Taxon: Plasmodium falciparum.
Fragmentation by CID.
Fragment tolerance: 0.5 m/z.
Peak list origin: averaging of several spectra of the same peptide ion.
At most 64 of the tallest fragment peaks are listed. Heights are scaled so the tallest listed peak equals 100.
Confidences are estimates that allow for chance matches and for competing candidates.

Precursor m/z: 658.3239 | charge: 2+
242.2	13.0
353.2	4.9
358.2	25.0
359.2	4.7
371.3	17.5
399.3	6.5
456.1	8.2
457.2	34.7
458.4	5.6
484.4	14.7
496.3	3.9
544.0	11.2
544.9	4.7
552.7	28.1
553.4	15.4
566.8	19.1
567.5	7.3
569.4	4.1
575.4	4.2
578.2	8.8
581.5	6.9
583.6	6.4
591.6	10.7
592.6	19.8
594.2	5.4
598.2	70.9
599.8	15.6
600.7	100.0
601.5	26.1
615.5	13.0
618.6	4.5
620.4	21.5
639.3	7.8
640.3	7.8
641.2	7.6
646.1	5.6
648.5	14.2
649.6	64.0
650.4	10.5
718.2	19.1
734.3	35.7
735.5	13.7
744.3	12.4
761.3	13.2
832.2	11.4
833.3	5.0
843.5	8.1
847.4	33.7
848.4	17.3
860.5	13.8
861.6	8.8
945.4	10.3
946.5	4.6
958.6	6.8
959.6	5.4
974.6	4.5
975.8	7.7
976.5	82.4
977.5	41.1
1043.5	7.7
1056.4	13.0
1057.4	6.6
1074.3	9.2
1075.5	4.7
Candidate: LKELNYVNS[Phospho]R, probability 0.99
Modified residues: phosphorylation on S9; Share of listed intensity explained: 62%; Cleavages seen: 7 of 9; Residues whose order the peaks leave open: L1-K2, S9-R10
Fragment annotation:
456.1 → y3
718.2 → y5
832.2 → y6
945.4 → y7
1074.3 → y8
242.2 → b2
371.3 → b3
484.4 → b4
598.2 → b5
761.3 → b6
860.5 → b7
974.6 → b8
358.2 → y3-H3PO4
457.2 → y4-H3PO4
620.4 → y5-H3PO4
734.3 → y6-H3PO4
847.4 → y7-H3PO4
976.5 → y8-H3PO4
1056.4 → y8-H2O
353.2 → b3-H2O
744.3 → b6-NH3
843.5 → b7-NH3
1043.5 → b9-H3PO4
649.6 → precursor-H2O++
359.2 → y3-H3PO4 iso1
458.4 → y4-H3PO4 iso1
735.5 → y6-H3PO4 iso1
833.3 → y6 iso1
848.4 → y7-H3PO4 iso1
861.6 → b7 iso1
977.5 → y8-H3PO4 iso1
1075.5 → y8 iso1